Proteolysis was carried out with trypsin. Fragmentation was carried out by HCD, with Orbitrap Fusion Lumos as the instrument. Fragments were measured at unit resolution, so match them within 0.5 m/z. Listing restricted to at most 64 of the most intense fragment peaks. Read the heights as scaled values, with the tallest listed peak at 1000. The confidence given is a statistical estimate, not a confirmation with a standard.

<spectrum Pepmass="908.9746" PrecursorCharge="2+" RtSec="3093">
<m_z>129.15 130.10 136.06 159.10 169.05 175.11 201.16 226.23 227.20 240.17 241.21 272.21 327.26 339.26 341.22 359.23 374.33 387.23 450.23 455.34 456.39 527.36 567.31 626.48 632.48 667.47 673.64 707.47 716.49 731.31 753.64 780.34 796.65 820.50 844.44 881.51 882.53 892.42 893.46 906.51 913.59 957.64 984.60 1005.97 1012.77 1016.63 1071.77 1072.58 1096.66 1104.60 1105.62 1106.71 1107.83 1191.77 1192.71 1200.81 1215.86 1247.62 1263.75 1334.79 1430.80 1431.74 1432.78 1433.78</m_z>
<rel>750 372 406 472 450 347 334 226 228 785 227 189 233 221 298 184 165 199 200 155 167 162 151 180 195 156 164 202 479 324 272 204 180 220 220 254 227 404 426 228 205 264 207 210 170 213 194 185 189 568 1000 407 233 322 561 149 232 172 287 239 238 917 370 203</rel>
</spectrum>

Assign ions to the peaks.
  136.06 imm(Y)
  159.10 a2
  169.05 b2-H2O
  175.11 y1
  240.17 b3-H2O
  341.22 y3-H2O
  359.23 y3
  387.23 b4
  456.39 a5
  527.36 a6 or y5-H2O
  626.48 b7
  632.48 y6
  667.47 y13^2
  731.31 y7
  780.34 y15^2
  844.44 y8
  1104.60 y10
  1191.77 y11
  1430.80 y14

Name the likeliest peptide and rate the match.
VSAEPAASPYLVSGEALR [very high, 99%]

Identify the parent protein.
Src homology 2 domain-containing transforming protein C3 (Shc3, A0A5F8MPM1), residues 34 to 51.

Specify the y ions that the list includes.
y1, y3, y6, y7, y8, y10, y11, y13, y14 and y15.